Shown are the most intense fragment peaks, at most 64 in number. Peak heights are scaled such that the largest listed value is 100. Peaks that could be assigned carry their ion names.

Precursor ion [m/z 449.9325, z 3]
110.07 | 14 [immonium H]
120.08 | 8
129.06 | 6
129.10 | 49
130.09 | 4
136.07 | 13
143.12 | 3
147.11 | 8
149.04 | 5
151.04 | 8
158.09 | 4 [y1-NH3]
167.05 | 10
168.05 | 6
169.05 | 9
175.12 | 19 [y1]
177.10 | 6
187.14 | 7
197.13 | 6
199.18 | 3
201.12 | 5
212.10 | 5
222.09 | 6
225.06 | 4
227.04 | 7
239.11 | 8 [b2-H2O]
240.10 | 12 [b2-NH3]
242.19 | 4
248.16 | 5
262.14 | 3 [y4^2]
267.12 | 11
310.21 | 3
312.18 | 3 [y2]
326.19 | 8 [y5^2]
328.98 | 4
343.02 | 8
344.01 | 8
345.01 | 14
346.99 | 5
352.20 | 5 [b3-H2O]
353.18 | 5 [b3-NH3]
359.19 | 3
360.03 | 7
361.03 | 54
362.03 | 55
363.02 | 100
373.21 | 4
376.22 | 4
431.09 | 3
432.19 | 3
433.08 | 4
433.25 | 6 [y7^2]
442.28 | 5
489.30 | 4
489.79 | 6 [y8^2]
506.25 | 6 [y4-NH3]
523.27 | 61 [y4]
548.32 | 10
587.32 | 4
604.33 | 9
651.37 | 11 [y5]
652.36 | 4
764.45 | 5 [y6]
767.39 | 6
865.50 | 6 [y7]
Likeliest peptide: QQLLTLKPNHR
Posterior probability: 99%
Molecular formula: C59H102N20O16 | Calculated monoisotopic mass: 1346.7783 Da | Precursor mass error: -1.9 ppm | Share of listed intensity explained: 26% | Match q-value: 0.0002 | Order not fixed by the main ion series: Q1-L3, P8-N9

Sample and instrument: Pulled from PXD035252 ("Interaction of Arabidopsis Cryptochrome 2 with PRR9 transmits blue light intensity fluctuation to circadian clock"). The specimen is from Arabidopsis thaliana. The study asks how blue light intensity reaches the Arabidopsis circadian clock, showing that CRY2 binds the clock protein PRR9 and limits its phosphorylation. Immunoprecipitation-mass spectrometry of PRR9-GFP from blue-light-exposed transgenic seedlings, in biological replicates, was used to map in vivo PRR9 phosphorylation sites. Conditions of this sample: genotype: PRR9:PRR9-GFP transgenic; material: seedlings; treatment: blue light 40 µmol m-2 s-1; time: 5 h blue light from ZT0 (ZT5); medium: MS medium with 3% sucrose; extract: GFP-Trap immunoprecipitation of PRR9-GFP, on-bead trypsin digest. Proteins were digested with trypsin. Mass spectrometer Orbitrap Fusion Lumos, fragmentation HCD.